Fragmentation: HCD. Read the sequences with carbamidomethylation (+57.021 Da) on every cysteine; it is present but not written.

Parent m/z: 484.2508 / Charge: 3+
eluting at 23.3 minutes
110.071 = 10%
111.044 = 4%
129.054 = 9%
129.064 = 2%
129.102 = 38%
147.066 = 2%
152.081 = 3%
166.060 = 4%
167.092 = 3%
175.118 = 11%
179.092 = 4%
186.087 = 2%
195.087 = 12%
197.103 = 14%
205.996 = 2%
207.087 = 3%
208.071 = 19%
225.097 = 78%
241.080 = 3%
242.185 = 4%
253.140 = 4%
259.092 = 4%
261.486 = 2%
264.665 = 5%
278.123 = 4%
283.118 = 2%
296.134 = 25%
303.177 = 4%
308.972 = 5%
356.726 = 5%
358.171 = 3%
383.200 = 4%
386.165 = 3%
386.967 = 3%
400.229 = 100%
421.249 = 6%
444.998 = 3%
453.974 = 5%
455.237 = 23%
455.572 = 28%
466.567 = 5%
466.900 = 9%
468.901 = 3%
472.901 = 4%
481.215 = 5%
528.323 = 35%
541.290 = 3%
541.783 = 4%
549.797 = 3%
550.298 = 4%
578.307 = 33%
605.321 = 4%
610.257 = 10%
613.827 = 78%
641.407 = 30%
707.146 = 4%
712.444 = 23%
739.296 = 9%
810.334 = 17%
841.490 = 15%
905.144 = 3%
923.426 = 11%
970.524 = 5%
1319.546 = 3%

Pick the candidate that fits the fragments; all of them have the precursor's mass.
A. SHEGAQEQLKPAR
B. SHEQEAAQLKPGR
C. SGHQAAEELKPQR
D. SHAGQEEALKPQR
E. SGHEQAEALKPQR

Choose D, SHAGQEEALKPQR. A count of matched b and y ions gives 9 for A, 3 for B, 10 for C, 21 for D and 14 for E.

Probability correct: 0.99
Identified fragments: 110.071 is H immonium, 129.064 is internal-AG, 175.118 is y1, 186.087 is internal-GQ, 197.103 is a2, 207.087 is b2-H2O, 225.097 is b2, 241.080 is internal-EE-H2O, 242.185 is internal-LK, 259.092 is internal-EE, 264.665 is y4++, 278.123 is b3-H2O, 296.134 is b3, 303.177 is y2, 356.726 is y6++, 383.200 is y3-NH3, 386.165 is internal-AGQE, 400.229 is y3, 421.249 is y7++, 455.237 is y12+++, 455.572 is y12+++ M+1, 481.215 is b5, 528.323 is y4, 549.797 is y9++, 578.307 is y10++, 610.257 is b6, 613.827 is y11++, 641.407 is y5, 712.444 is y6, 739.296 is b7, 810.334 is b8, 841.490 is y7, 923.426 is b9, 970.524 is y8